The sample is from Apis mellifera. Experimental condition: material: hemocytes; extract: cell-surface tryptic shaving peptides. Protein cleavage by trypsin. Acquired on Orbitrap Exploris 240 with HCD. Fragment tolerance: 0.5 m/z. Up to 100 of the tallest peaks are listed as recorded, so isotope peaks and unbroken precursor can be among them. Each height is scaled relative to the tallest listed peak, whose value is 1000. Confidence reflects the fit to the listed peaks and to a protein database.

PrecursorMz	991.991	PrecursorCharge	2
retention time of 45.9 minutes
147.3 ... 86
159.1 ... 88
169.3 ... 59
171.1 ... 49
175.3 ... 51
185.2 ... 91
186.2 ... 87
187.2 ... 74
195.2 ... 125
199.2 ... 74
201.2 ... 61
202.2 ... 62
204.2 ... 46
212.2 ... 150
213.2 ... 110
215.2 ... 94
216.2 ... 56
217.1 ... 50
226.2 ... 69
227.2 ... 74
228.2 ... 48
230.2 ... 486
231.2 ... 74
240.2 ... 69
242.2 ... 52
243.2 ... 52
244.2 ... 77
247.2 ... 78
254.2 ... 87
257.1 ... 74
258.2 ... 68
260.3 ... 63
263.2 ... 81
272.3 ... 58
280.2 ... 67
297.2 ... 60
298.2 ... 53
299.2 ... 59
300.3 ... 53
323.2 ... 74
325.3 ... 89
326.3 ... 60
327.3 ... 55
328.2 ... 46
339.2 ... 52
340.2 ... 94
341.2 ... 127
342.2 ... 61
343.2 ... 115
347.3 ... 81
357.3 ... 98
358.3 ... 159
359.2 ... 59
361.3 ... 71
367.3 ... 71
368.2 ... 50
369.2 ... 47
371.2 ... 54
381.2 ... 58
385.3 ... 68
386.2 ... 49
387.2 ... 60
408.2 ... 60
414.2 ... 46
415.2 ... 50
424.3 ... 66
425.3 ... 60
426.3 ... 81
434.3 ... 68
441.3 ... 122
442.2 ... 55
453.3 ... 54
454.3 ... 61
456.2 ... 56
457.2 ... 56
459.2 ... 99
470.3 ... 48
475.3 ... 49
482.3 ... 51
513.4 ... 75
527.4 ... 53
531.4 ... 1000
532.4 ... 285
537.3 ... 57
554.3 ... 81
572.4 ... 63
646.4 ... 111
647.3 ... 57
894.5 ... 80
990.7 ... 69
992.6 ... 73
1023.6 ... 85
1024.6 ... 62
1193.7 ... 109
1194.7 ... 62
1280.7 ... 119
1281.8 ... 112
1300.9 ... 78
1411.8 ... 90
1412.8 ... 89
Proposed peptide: TQQTLMSGIETFDPSSLK
Conf.: near certain, 99%
Next best: -
Modified residues: none; Chemical formula: C85H139N21O31S; Explained intensity: 47%; Cleavages seen: 14 of 17; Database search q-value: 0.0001; Observed mass: 1981.967 Da; Stretches of unproven order: T1-Q2, G8-I9, T11-F12
Fragment ions:
m/z 531.4: y5
m/z 230.2: b2
m/z 532.4: y5 isotope
m/z 358.3: b3
m/z 212.2: b2-H2O
m/z 341.2: b3-NH3
m/z 441.3: b4-H2O
m/z 1280.7: y12
m/z 1281.8: y12 isotope
m/z 646.4: y6
m/z 1193.7: y11
m/z 459.2: b4
m/z 340.2: b3-H2O
m/z 1411.8: y13
m/z 1412.8: y13 isotope
m/z 147.3: y1
m/z 1023.6: y9
m/z 554.3: b5-H2O
m/z 347.3: y3
m/z 894.5: y8
m/z 513.4: y5-H2O
m/z 434.3: y4
m/z 260.3: y2
m/z 572.4: b5
m/z 202.2: a2
m/z 1194.7: y11 isotope
m/z 1024.6: y9 isotope
m/z 647.3: y6 isotope
m/z 242.2: y2-H2O